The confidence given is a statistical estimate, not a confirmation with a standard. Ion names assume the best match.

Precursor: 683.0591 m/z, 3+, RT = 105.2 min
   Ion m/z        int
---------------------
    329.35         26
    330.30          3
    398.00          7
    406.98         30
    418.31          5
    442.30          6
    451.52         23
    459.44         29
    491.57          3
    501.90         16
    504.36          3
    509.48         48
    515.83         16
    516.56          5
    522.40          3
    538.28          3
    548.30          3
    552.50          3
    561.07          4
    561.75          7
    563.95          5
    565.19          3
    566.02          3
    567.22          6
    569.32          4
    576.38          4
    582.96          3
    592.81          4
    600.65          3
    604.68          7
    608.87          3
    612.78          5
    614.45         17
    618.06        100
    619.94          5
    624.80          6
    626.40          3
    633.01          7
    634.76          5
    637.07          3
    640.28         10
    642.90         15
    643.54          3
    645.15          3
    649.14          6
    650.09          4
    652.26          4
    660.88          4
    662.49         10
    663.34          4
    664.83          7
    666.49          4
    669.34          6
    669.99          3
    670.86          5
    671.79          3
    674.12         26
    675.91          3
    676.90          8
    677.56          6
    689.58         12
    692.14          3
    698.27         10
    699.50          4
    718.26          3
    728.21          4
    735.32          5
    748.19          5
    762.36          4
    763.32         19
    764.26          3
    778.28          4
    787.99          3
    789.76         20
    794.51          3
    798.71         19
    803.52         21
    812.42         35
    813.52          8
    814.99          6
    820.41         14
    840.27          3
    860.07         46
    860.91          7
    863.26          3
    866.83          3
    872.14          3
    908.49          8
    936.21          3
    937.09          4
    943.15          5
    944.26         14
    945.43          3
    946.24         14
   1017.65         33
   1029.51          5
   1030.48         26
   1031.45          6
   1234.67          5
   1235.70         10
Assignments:
y3 +PGR	329.35
y4 +L	442.30
y10	1017.65
y10++	509.48
y12++ +PL	614.45
y13++ +G	642.90
y16++ +DPV	798.71
b2 +[TMTpro]-FD	567.22
b4 +PV	763.32
b5 +G	820.41
b6++ +P	459.44
b7 +L	1030.48
b7++	515.83
b11++	698.27
b13++ +PI	803.52
b14++ +L	860.07
b11-H2O++	689.58
b4 isotope	764.26
b7 isotope	1031.45
Interpretation: [TMTpro]-FDPVGPLPGPNPILPGR [99%]
PTMs: a TMTpro tag on the N-terminus; Monoisotopic mass: 2046.1587 Da; Precursor error: -1.6 ppm; Bonds covered: 9 of 16; Organism: Homo sapiens; Precursor neutral mass: 2046.155 Da

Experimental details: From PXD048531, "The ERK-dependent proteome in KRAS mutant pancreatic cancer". The sample under study is from Homo sapiens. Sample conditions: material: cultured cells; health: pancreatic ductal adenocarcinoma (KRAS mutant); extract: total peptides (global proteome); multiplexed conditions: SCH772984 1 uM vs vehicle (DMSO), 1 h and 24 h; fraction: 15. Digest: trypsin. Fragmentation was carried out by CID, with Orbitrap Fusion Lumos as the instrument. The fragment scans are low resolution (about ±0.5 m/z).